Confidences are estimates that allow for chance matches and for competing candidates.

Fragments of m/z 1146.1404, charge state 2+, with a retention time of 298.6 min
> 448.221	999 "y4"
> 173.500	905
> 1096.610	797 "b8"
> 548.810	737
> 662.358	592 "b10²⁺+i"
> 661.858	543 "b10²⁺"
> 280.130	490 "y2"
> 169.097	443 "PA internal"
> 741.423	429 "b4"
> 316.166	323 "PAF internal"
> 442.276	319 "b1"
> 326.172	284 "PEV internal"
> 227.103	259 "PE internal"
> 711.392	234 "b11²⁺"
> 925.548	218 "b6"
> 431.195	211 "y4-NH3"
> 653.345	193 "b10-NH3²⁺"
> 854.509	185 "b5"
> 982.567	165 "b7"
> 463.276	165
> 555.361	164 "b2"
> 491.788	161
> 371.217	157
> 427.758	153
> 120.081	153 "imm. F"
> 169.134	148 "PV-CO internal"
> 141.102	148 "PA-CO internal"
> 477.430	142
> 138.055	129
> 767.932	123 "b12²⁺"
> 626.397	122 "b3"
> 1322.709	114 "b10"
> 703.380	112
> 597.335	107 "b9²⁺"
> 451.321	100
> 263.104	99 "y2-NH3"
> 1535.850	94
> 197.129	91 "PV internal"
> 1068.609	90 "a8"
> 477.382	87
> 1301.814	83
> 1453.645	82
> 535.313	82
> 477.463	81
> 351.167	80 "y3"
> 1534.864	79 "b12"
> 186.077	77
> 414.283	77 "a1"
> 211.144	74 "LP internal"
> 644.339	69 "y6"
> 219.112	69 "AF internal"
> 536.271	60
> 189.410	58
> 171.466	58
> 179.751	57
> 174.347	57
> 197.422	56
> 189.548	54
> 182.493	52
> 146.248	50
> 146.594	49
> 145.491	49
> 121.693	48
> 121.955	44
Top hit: (+304.21)-HIADLAGNPEVILPVPAFN (confidence 99%)
PTMs: a TMTpro tag on the N-terminus
Formula: C100[13C]7H168N24[15N]2O29
Mass error: +0.7 ppm
Share of listed intensity explained: 68%
Backbone bonds with an ion: 16 of 18
Specificity: one end was not made by the enzyme

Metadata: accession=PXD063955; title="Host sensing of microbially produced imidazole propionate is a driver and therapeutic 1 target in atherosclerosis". Material from Mus musculus was analysed. The proteins underwent trypsin digestion. Fragmentation: HCD; instrument: Orbitrap Fusion.